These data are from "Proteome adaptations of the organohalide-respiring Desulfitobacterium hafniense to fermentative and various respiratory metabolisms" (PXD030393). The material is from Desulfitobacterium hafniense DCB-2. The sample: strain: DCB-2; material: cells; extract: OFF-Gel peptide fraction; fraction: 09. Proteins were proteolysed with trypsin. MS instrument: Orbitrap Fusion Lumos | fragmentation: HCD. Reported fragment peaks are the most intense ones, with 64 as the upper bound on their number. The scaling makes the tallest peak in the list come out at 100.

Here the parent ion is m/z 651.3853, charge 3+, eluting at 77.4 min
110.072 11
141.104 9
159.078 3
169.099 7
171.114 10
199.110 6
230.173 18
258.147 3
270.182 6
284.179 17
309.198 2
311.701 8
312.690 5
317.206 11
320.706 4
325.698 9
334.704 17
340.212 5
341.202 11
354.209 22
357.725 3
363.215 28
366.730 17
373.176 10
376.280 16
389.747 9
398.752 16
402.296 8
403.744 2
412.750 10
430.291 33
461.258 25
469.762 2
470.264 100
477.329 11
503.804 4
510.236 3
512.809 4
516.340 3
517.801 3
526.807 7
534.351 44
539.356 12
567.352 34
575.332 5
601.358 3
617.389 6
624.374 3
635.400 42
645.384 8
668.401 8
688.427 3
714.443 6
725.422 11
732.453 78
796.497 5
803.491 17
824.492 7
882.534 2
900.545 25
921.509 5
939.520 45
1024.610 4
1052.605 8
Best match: (tmt)-SLHTGVDLPAPTGTK(tmt) (0.99)
Calculated monoisotopic mass: 1951.1144 Da | Precursor error: +10.1 ppm | Intensity explained: 90% | Cleavages seen: 14 of 14 | Neutral mass: 1951.134 Da
Assignments: 110.072 (Imm-H); 141.104 (int. PA-CO); 159.078 (int. TG); 169.099 (int. PA); 171.114 (int. PT-CO); 199.110 (int. PT); 230.173 (cleaved tag); 258.147 (int. TGV); 284.179 (b_3^2); 309.198 (y_4-H2O^2); 317.206 (b_1); 325.698 (b_4-H2O^2); 334.704 (b_4^2); 354.209 (b_5-H2O^2); 357.725 (y_5-H2O^2); 363.215 (b_5^2); 366.730 (y_5^2); 373.176 (int. TGVD); 376.280 (y_1); 402.296 (a_2); 403.744 (b_6-H2O^2); 412.750 (b_6^2); 430.291 (b_2); 461.258 (b_7-H2O^2); 470.264 (b_7^2); 477.329 (y_2); 516.340 (y_3-H2O); 517.801 (b_8-H2O^2); 526.807 (b_8^2); 534.351 (y_3); 539.356 (a_3); 567.352 (b_3); 575.332 (b_9^2); 617.389 (y_4-H2O); 635.400 (y_4); 645.384 (prec-H2O^3); 668.401 (b_4); 714.443 (y_5-H2O); 725.422 (b_5); 732.453 (y_5); 796.497 (a_6); 803.491 (y_6); 824.492 (b_6); 882.534 (y_7-H2O); 900.545 (y_7); 921.509 (b_7-H2O); 939.520 (b_7); 1024.610 (a_8); 1052.605 (b_8)